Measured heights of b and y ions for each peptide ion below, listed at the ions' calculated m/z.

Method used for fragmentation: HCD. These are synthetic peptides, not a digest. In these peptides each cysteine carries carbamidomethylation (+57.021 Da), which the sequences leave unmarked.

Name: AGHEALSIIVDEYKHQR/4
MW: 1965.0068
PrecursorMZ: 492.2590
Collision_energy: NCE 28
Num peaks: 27
175.119 3 y1
220.622 1 y3++
266.125 2 b3
303.178 5 y2
333.664 4 b7++
358.849 4 y8+++
366.201 6 y5++
390.206 2 b8++
395.167 6 b4
396.544 5 y9+++
430.722 9 y6++
440.236 16 y3
466.204 14 b5
488.236 46 y7++
537.770 100 y8++
568.331 7 y4
579.289 15 b6
594.312 98 y9++
650.854 13 y10++
666.321 32 b7
694.370 13 y11++
731.395 7 y5
779.405 13 b8
860.437 3 y6
892.489 2 b9
975.464 12 y7
1074.533 3 y8

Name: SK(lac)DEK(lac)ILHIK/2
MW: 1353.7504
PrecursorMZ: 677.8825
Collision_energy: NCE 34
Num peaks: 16
147.113 29 y1
260.197 33 y2
288.155 39 b2
397.256 50 y3
403.182 28 b3
510.340 33 y4
532.225 8 b4
623.424 19 y5
634.366 7 y9++
732.341 9 b5
823.540 22 y6
845.425 5 b6
952.583 21 y7
958.509 5 b7
1067.609 100 y8
1095.568 9 b8

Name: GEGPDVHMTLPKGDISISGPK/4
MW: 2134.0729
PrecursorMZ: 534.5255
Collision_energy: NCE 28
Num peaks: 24
187.071 17 b2
244.093 2 b3
244.166 1 y2
301.187 1 y3
388.219 4 y4
501.303 2 y5
527.620 4 y15+++
549.811 11 y11++
560.643 7 y16+++
588.335 4 y6
598.985 5 y17+++
606.353 2 y12++
631.336 15 y18+++
650.344 100 y19+++
656.877 4 y13++
701.419 2 y7
722.397 7 y14++
790.927 11 y15++
816.446 2 y8
840.461 3 y16++
873.468 9 y9
897.975 4 y17++
1001.563 1 y10
1098.615 2 y11

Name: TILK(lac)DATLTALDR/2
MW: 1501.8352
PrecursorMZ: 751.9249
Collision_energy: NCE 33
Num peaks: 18
175.119 25 y1
215.139 46 b2
290.146 5 y2
328.223 5 b3
403.230 5 y3
474.267 9 y4
528.339 3 b4
575.315 22 y5
588.317 4 y10++
643.366 1 b5
644.859 2 y11++
688.399 17 y6
714.403 1 b6
789.446 27 y7
860.484 41 y8
975.511 100 y9
1175.627 52 y10
1288.711 40 y11